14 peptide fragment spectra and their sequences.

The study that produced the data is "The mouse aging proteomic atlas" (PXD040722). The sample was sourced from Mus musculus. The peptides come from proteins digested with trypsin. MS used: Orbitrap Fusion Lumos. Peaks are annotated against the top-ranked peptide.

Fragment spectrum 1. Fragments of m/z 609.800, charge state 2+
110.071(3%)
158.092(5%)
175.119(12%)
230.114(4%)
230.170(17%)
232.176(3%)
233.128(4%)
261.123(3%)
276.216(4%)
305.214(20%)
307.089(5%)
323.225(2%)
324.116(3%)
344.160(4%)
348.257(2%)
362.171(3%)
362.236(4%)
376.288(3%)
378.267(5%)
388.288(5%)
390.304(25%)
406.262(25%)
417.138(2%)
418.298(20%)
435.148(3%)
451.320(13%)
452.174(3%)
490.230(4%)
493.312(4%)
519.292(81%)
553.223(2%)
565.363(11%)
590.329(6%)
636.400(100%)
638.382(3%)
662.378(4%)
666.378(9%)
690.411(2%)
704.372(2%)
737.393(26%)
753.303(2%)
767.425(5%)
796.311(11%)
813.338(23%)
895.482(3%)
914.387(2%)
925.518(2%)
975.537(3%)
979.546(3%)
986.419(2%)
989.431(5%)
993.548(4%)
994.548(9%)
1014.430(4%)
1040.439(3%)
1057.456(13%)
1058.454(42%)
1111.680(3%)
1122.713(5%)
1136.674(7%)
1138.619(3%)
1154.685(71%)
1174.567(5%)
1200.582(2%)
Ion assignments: {"175.119": "y1", "324.116": "y2", "452.174": "y3", "553.223": "y4", "813.338": "y6", "406.262": "b1", "666.378": "b3", "767.425": "b4", "895.482": "b5", "158.092": "y1-NH3", "307.089": "y2-NH3", "435.148": "y3-NH3", "796.311": "y6-NH3", "378.267": "a1", "638.382": "a3", "305.214": "whole tag"}
Match: [+304.2071]-TPYTQC[+45.9877]R [90%]
Measured neutral mass: 1217.585 Da

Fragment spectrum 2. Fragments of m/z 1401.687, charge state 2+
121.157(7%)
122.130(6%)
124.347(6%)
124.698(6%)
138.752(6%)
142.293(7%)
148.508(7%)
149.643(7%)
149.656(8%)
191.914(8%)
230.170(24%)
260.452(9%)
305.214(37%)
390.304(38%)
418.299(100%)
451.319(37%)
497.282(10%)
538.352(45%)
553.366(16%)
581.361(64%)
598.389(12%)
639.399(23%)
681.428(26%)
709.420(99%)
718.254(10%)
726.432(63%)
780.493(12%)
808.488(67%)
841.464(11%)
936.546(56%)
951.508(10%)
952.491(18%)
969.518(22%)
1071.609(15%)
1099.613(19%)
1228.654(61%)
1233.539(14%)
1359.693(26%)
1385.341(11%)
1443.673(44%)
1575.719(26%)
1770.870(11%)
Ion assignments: {"451.319": "y1", "538.352": "y2", "639.399": "y3", "726.432": "y4", "841.464": "y5", "969.518": "y6", "1233.539": "y8", "1443.673": "y10", "418.299": "b1", "581.361": "b2", "709.420": "b3", "808.488": "b4", "936.546": "b5", "1099.613": "b6", "1228.654": "b7", "1359.693": "b8", "951.508": "y6-H2O", "952.491": "y6-NH3", "390.304": "a1", "553.366": "a2", "681.428": "a3", "780.493": "a4", "1071.609": "a6", "718.254": "PLC[+45.9877]DQD internal", "305.214": "whole tag"}
Match: [+304.2071]-LYQVQYEMPLC[+45.9877]DQDSTSK[+304.2071] [90%]
Source protein: Synaptophysin-like protein 2 (Sypl2, O89104); Measured neutral mass: 2801.359 Da

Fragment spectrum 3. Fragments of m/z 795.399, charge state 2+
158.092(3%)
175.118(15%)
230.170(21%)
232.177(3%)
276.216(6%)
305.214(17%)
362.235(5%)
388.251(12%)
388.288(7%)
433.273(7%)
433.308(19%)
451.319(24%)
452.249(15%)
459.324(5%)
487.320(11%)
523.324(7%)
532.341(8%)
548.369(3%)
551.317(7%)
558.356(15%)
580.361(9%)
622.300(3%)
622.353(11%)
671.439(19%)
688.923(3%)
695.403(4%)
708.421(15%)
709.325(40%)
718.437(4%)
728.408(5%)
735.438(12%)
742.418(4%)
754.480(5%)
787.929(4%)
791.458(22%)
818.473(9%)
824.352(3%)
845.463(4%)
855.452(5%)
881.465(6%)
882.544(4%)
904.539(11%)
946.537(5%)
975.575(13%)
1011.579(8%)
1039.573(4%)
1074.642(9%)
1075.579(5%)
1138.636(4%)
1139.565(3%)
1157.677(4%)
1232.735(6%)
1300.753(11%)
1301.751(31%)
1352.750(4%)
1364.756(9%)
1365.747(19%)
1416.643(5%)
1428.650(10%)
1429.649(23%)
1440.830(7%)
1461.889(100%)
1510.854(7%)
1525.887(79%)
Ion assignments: {"175.118": "y1", "622.300": "y5", "709.325": "y6", "824.352": "y7", "362.235": "b1", "433.273": "b2", "532.341": "b3", "695.403": "b4", "881.465": "b6", "1139.565": "b9", "158.092": "y1-NH3", "305.214": "whole tag"}
Match: (tmtpro)-GAVYADSGNFER [90%]
Measured neutral mass: 1588.783 Da

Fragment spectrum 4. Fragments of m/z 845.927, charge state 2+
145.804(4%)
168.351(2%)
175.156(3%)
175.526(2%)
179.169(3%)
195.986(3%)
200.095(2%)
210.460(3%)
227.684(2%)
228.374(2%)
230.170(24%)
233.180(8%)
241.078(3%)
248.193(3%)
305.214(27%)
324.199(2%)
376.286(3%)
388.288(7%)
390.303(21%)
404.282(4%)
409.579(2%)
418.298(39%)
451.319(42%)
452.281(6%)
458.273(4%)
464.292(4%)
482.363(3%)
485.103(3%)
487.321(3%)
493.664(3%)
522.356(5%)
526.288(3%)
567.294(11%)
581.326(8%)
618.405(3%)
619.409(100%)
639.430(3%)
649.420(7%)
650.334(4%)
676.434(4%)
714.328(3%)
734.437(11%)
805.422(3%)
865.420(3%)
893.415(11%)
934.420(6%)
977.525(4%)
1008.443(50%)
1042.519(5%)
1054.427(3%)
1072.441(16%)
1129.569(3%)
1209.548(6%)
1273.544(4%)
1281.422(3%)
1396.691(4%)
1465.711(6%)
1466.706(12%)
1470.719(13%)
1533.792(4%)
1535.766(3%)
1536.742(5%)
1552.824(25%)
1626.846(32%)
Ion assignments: {"451.319": "y1", "522.356": "y2", "619.409": "y3", "734.437": "y4", "977.525": "y6", "1273.544": "y8", "418.298": "b1", "567.294": "b2", "714.328": "b3", "1072.441": "b6", "1209.548": "y8-CH4SO", "650.334": "b3-CH4SO", "893.415": "b5-CH4SO", "1008.443": "b6-CH4SO", "1054.427": "b6-H2O", "390.303": "a1", "305.214": "whole tag"}
Match: [+304.2071]-IC[+45.9877]M[+15.9949]NEDPAK[+304.2071] [90%]
Source protein: Scaffold protein ILK (Ilk, O55222); Measured neutral mass: 1689.839 Da

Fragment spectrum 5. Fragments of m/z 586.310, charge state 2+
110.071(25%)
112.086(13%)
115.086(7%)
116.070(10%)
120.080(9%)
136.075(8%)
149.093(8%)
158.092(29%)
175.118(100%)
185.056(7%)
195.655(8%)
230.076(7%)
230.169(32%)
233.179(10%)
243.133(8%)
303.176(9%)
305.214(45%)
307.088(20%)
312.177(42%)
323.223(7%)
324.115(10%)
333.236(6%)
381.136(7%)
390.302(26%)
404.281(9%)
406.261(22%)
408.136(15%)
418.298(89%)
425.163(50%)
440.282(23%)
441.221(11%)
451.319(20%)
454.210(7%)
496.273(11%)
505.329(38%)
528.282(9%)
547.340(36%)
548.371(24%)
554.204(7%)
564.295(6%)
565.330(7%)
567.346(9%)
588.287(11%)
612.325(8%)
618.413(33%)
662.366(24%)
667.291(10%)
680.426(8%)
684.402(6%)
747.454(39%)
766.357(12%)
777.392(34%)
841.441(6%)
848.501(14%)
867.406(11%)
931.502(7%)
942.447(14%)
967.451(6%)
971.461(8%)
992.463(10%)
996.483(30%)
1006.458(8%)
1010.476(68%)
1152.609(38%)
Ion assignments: {"175.118": "y1", "324.115": "y2", "425.163": "y3", "554.204": "y4", "667.291": "y5", "766.357": "y6", "406.261": "b1", "505.329": "b2", "618.413": "b3", "747.454": "b4", "848.501": "b5", "158.092": "y1-NH3", "307.088": "y2-NH3", "408.136": "y3-NH3", "112.086": "immonium R-NH3", "305.214": "whole tag"}
Match: [+304.2071]-TVIETC[+45.9877]R [90%]
Source protein: Sterol-4-alpha-carboxylate 3-dehydrogenase, decarboxylating (Nsdhl, Q9R1J0); Measured neutral mass: 1170.605 Da

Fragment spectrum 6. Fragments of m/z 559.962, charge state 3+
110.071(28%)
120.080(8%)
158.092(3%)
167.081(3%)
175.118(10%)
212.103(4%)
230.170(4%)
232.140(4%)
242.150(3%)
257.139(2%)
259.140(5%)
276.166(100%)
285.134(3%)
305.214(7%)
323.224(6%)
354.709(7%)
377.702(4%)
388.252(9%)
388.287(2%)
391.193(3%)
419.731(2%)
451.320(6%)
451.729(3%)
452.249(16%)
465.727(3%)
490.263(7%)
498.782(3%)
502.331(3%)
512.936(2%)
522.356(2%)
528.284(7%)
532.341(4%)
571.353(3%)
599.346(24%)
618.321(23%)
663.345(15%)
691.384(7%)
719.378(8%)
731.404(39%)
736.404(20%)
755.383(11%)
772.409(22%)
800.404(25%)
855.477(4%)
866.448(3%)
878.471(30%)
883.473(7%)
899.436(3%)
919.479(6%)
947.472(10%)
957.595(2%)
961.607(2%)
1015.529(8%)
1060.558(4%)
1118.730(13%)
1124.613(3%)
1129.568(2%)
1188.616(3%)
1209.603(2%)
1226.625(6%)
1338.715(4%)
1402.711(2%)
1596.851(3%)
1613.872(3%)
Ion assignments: {"175.118": "y1", "276.166": "y2", "391.193": "y3", "490.263": "y4", "618.321": "y5", "731.404": "y6", "878.471": "y7", "1015.529": "y8", "1129.568": "y9", "1226.625": "y10", "452.249": "b1", "663.345": "b3", "800.404": "b4", "947.472": "b5", "1060.558": "b6", "1188.616": "b7", "1402.711": "b9", "158.092": "y1-NH3", "259.140": "y2-NH3", "1209.603": "y10-NH3", "599.346": "b3-CH4SO", "736.404": "b4-CH4SO", "883.473": "b5-CH4SO", "465.727": "b5-NH3^2", "1124.613": "b7-CH4SO", "1338.715": "b9-CH4SO", "772.409": "a4", "919.479": "a5", "212.103": "PN internal", "242.150": "LQ internal", "257.139": "HF-CO internal", "285.134": "HF internal", "110.071": "immonium H", "120.080": "immonium F", "305.214": "whole tag"}
Match: (tmtpro)-M(ox)PNHFLQVDTR [99%]
Source protein: Ryanodine receptor 1 (Ryr1, E9PZQ0); Measured neutral mass: 1676.864 Da

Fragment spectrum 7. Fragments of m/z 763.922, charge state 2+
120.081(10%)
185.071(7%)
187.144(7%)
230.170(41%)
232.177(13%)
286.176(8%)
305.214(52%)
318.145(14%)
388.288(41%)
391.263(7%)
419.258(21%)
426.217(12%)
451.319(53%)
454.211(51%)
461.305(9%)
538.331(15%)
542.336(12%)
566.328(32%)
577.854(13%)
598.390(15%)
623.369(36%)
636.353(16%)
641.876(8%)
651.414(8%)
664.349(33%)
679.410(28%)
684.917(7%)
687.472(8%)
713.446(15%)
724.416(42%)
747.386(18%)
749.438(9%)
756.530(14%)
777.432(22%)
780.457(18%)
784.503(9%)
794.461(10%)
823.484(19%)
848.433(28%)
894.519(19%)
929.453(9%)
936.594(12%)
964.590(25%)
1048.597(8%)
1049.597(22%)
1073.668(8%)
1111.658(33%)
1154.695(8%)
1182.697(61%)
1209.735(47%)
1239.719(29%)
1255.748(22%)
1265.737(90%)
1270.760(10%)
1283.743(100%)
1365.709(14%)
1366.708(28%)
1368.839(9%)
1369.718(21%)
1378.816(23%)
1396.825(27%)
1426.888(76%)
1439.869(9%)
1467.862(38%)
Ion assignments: {"451.319": "y1", "598.390": "y2", "747.386": "y3", "848.433": "y4", "419.258": "b1", "566.328": "b2", "679.410": "b3", "780.457": "b4", "929.453": "b5", "391.263": "a1", "538.331": "a2", "651.414": "a3", "120.081": "immonium F", "305.214": "whole tag"}
Match: [+304.2071]-NFITC[+45.9877]FK[+304.2071] [90%]
Source protein: UPF0598 protein C8orf82 homolog (Q8VE95); Measured neutral mass: 1525.829 Da

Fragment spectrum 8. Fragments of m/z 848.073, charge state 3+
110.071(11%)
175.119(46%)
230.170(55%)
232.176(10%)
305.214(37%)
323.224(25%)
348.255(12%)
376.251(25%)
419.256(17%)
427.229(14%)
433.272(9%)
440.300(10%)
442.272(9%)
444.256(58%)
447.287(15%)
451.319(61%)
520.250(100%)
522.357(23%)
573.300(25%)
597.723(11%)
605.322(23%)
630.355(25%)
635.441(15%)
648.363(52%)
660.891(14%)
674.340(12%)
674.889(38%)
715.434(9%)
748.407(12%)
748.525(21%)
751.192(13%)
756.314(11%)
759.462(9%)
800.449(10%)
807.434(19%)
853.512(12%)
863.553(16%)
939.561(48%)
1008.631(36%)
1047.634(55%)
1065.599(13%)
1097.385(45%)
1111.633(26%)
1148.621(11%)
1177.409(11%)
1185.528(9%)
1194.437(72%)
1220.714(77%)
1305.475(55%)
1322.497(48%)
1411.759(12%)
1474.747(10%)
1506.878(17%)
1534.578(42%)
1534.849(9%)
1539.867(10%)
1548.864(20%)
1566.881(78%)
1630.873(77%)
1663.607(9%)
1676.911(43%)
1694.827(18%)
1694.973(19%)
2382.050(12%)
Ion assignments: {"175.119": "y1", "444.256": "y4", "573.300": "y5", "1097.385": "y9", "1194.437": "y10", "597.723": "y10^2", "1322.497": "y11", "1534.578": "y13", "1663.607": "y14", "376.251": "b1", "447.287": "b2", "440.300": "b3^2", "1008.631": "b4", "1220.714": "b6", "674.889": "b7^2", "427.229": "y4-NH3", "1177.409": "y10-NH3", "1305.475": "y11-NH3", "348.255": "a1", "751.192": "PPC[+45.9877]C[+45.9877]EE internal", "305.214": "whole tag"}
Match: [+304.2071]-AAK[+304.2071]EPDQPPC[+45.9877]C[+45.9877]EEPTAR [90%]
Measured neutral mass: 2541.197 Da

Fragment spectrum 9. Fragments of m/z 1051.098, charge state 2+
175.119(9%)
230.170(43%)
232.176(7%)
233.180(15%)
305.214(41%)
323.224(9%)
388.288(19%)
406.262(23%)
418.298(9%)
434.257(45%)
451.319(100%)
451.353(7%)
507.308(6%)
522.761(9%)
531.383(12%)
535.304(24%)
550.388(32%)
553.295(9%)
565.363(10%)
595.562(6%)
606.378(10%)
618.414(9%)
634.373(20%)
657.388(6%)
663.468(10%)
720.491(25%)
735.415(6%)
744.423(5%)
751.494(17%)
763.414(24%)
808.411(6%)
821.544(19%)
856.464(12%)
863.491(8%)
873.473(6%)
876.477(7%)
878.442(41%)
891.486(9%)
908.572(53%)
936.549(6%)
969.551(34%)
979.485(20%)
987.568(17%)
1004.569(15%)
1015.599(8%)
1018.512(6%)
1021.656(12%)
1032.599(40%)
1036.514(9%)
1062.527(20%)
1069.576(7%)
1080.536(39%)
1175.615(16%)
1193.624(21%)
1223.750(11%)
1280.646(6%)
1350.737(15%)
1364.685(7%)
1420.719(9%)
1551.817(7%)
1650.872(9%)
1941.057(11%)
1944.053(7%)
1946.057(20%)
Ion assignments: {"451.319": "y1", "550.388": "y2", "663.468": "y3", "720.491": "y4", "821.544": "y5", "908.572": "y6", "1021.656": "y7", "1223.750": "y9", "434.257": "b1", "535.304": "b2", "634.373": "b3", "763.414": "b4", "878.442": "b5", "979.485": "b6", "1080.536": "b7", "1193.624": "b8", "1280.646": "b9", "1551.817": "b12", "1650.872": "b13", "1062.527": "b7-H2O", "1175.615": "b8-H2O", "1420.719": "b11-H2O", "406.262": "a1", "507.308": "a2", "606.378": "a3", "735.415": "a4", "305.214": "whole tag"}
Match: (tmtpro)-ETVEDTTISTGLVK(tmtpro) [99%]
Source protein: Biorientation of chromosomes in cell division protein 1-like 1 (Bod1l, E9Q6J5); Measured neutral mass: 2100.181 Da

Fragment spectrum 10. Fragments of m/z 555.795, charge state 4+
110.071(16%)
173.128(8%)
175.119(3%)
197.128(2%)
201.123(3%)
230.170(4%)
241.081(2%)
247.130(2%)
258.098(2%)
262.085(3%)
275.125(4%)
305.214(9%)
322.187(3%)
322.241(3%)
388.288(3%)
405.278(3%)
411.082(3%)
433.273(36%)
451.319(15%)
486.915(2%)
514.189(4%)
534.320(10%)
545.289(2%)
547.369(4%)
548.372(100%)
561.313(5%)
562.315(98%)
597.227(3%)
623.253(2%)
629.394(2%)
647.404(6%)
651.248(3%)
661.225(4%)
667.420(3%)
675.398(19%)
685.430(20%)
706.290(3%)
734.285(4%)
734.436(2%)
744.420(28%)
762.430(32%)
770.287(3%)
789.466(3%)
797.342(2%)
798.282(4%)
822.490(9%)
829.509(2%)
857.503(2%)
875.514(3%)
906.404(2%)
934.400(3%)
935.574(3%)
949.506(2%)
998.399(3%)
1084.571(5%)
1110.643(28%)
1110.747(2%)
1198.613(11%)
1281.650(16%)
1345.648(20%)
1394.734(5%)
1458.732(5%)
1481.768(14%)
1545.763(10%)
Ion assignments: {"451.319": "y1", "548.372": "y2", "685.430": "y3", "822.490": "y4", "935.574": "y5", "1084.571": "y6", "1198.613": "y7", "1345.648": "y8", "1458.732": "y9", "486.915": "y9^3", "1545.763": "y10", "433.273": "b1", "562.315": "b2", "675.398": "b3", "762.430": "b4", "875.514": "b5", "667.420": "y3-H2O", "1281.650": "y8-CH4SO", "1394.734": "y9-CH4SO", "1481.768": "y10-CH4SO", "545.289": "b2-NH3", "744.420": "b4-H2O", "857.503": "b5-H2O", "405.278": "a1", "534.320": "a2", "647.404": "a3", "734.436": "a4", "173.128": "IS-CO internal", "201.123": "IS internal", "247.130": "HH-CO internal", "262.085": "M[+15.9949]N internal", "275.125": "HH internal", "411.082": "M[+15.9949]NC[+45.9877] internal", "514.189": "NC[+45.9877]LH internal", "110.071": "immonium H", "305.214": "whole tag"}
Match: [+304.2071]-QEISIM[+15.9949]NC[+45.9877]LHHPK[+304.2071] [90%]
Source protein: Myosin light chain kinase, smooth muscle (Mylk, Q6PDN3); Measured neutral mass: 2219.151 Da

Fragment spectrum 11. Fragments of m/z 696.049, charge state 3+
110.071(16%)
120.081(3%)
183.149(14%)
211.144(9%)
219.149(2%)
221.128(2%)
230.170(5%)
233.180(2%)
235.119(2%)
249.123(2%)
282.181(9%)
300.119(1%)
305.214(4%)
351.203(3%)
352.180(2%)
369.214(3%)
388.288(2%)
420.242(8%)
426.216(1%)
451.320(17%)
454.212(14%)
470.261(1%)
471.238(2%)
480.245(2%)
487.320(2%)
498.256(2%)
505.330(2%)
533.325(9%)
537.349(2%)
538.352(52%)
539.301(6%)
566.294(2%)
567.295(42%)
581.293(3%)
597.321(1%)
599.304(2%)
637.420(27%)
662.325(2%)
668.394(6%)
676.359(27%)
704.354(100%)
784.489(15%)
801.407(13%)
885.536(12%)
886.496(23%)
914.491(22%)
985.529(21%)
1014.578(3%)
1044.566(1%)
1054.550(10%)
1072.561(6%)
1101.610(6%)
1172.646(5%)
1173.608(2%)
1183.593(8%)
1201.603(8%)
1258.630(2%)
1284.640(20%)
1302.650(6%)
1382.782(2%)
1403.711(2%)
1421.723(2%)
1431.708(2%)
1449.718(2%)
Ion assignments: {"451.320": "y1", "538.352": "y2", "637.420": "y3", "784.489": "y4", "885.536": "y5", "1014.578": "y6", "1101.610": "y7", "1172.646": "y8", "1382.782": "y10", "454.212": "b1", "567.295": "b2", "704.354": "b3", "801.407": "b4", "914.491": "b5", "985.529": "b6", "1072.561": "b7", "1201.603": "b8", "1302.650": "b9", "1449.718": "b10", "1054.550": "b7-H2O", "1183.593": "b8-H2O", "1284.640": "b9-H2O", "1431.708": "b10-H2O", "426.216": "a1", "539.301": "a2", "676.359": "a3", "886.496": "a5", "1044.566": "a7", "1173.608": "a8", "1421.723": "a10", "183.149": "PL-CO internal", "211.144": "PL internal", "221.128": "TF-CO internal", "235.119": "HP internal", "249.123": "TF internal", "282.181": "PLA internal", "369.214": "PLAS internal", "498.256": "PLASE internal", "599.304": "PLASET internal", "110.071": "immonium H", "120.081": "immonium F", "305.214": "whole tag"}
Match: [+304.2071]-C[+45.9877]LHPLASETFVSK[+304.2071] [90%]
Source protein: Four and a half LIM domains protein 1 (Fhl1, P97447); Measured neutral mass: 2085.125 Da

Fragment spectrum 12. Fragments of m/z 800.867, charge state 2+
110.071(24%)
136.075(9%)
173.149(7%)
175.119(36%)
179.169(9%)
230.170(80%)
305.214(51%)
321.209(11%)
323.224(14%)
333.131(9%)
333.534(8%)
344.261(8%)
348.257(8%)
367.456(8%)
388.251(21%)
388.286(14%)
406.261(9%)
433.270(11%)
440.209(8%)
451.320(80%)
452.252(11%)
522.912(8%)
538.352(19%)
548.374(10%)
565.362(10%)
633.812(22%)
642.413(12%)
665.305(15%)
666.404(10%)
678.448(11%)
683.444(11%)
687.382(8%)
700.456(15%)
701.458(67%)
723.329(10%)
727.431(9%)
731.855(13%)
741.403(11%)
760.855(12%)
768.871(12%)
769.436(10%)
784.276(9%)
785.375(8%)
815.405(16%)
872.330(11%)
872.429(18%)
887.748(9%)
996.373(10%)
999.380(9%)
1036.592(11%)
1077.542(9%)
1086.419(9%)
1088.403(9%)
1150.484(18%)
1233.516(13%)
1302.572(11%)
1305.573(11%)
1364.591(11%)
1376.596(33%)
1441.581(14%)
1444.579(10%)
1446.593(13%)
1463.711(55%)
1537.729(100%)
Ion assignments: {"451.320": "y1", "538.352": "y2", "666.404": "y3", "815.405": "y4", "872.429": "y5", "452.252": "b1", "665.305": "b3-CH4SO", "999.380": "b6-CH4SO", "1086.419": "b7-CH4SO", "768.871": "prec-CH4SO^2", "305.214": "whole tag"}
Match: [+304.2071]-M[+15.9949]C[+45.9877]QGC[+45.9877]QSK[+304.2071] [90%]
Source protein: Zinc finger protein 740 (Znf740, Q6NZQ6); Measured neutral mass: 1599.719 Da

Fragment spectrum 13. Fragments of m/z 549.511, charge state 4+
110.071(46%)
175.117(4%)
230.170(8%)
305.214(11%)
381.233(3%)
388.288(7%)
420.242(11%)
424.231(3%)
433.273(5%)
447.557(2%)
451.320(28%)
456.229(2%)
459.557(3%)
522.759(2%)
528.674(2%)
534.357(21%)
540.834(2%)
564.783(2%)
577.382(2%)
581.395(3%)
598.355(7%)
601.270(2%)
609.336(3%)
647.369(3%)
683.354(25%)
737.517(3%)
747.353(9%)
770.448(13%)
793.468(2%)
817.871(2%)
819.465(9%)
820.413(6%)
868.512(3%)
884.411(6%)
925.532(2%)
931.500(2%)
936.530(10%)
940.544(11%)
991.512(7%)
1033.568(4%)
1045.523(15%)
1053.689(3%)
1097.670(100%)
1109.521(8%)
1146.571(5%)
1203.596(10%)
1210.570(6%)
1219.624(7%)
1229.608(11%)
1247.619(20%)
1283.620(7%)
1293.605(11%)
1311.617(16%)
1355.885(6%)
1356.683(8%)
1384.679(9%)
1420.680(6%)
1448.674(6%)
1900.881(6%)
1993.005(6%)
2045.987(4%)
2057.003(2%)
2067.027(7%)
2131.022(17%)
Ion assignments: {"451.320": "y1", "598.355": "y2", "747.353": "y3", "884.411": "y4", "601.270": "y7^2", "433.273": "b1", "424.231": "b4^2", "1109.521": "b6", "1210.570": "b7", "1311.617": "b8", "1448.674": "b9", "534.357": "y2-CH4SO", "683.354": "y3-CH4SO", "820.413": "y4-CH4SO", "1045.523": "b6-CH4SO", "1146.571": "b7-CH4SO", "1247.619": "b8-CH4SO", "1293.605": "b8-H2O", "1384.679": "b9-CH4SO", "1283.620": "a8", "1420.680": "a9", "110.071": "immonium H", "305.214": "whole tag"}
Match: [+304.2071]-QREEM[+15.9949]DTTHC[+45.9877]M[+15.9949]K[+304.2071] [90%]
Measured neutral mass: 2194.015 Da

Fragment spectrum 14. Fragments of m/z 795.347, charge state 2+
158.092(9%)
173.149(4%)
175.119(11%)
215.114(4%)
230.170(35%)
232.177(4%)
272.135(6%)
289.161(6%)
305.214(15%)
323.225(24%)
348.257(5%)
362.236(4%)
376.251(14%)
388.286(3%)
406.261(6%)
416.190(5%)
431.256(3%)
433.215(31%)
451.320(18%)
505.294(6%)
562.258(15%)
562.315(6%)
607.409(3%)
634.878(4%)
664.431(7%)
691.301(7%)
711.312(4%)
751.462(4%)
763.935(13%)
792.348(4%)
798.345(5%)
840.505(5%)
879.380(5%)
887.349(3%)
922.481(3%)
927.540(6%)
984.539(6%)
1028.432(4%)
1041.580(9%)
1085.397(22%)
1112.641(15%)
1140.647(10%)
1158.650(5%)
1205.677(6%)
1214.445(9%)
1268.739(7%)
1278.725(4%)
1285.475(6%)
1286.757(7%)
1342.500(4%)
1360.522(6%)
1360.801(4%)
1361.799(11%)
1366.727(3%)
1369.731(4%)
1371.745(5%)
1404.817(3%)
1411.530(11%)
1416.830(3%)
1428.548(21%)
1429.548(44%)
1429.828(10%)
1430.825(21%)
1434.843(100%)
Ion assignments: {"175.119": "y1", "289.161": "y3", "433.215": "y5", "562.258": "y6", "691.301": "y7", "792.348": "y8", "879.380": "y9", "1085.397": "y11", "1214.445": "y12", "376.251": "b1", "505.294": "b2", "562.315": "b3", "711.312": "b4", "798.345": "b5", "1028.432": "b7", "158.092": "y1-NH3", "215.114": "y2-NH3", "272.135": "y3-NH3", "416.190": "y5-NH3", "348.257": "a1", "305.214": "whole tag"}
Match: [+304.2071]-AEGC[+45.9877]STEEGSGGR [90%]
Source protein: Cleavage and polyadenylation specificity factor subunit 1 (Cpsf1, Q9EPU4); Measured neutral mass: 1588.679 Da